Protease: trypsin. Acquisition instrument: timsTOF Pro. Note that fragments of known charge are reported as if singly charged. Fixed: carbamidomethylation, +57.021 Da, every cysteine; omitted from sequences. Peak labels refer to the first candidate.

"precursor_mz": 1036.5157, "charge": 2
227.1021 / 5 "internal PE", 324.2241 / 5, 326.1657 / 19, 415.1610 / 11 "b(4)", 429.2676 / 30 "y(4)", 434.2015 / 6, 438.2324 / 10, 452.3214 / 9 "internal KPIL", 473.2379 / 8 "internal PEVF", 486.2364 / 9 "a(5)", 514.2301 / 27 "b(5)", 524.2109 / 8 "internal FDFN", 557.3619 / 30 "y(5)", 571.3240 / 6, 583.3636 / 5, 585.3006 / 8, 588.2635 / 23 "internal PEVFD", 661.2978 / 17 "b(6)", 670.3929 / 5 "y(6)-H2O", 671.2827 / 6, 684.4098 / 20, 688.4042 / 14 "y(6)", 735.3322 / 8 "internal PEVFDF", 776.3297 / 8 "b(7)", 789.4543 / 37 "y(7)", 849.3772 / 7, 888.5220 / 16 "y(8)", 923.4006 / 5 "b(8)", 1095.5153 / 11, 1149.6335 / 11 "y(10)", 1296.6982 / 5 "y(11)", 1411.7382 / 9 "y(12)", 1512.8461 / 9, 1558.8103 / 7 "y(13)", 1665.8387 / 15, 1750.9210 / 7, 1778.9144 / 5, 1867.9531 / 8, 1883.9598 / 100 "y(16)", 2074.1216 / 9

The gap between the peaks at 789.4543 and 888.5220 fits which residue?
Taking the difference yields 99.0677, in agreement with valine (V), residue mass 99.0684.

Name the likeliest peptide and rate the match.
  GMPEVFDFNFVTMKPILS, 99%

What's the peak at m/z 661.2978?
m/z 661.2978 is labelled b(6), which refers to the first 6 residues (GMPEVF), charge 1+.

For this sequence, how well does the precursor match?
The calculated m/z equals 1036.5152; accordingly, the error equals +0.5 ppm.